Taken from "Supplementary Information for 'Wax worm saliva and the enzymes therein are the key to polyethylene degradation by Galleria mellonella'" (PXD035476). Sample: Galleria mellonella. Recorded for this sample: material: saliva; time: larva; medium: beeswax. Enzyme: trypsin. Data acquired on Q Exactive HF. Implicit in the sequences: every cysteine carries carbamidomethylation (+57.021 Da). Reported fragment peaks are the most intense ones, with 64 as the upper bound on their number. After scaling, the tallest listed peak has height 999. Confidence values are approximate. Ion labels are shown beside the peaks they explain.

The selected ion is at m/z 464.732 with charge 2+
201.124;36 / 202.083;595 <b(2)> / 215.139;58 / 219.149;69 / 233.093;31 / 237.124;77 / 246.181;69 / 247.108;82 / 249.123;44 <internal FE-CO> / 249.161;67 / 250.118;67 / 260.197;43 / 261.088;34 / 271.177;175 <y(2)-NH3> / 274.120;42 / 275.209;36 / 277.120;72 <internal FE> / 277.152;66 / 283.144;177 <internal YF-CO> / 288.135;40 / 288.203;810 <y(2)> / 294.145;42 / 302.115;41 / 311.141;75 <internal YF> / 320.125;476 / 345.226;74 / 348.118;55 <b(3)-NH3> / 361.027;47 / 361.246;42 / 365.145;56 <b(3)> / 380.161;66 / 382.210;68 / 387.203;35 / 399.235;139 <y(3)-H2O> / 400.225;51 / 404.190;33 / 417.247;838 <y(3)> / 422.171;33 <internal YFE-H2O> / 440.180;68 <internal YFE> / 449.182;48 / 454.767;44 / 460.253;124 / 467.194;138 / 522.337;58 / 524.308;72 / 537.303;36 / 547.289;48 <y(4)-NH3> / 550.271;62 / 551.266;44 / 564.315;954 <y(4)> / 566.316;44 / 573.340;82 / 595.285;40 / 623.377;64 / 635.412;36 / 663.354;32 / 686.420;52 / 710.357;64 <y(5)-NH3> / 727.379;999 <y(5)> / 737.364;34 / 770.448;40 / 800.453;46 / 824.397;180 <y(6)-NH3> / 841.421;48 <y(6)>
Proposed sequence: SNYFELR
Chance of being right: 99%
Runners-up: nothing close
Formula: C42H61N11O13; Intensity explained: 65%; Bonds covered: 5 of 6; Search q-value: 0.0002; Residues whose order the peaks leave open: L6-R7
Probably co-isolated: ENLLDVAR (2+), giving 345.226 = y(3); 460.253 = y(4); 573.340 = y(5); 686.420 = y(6)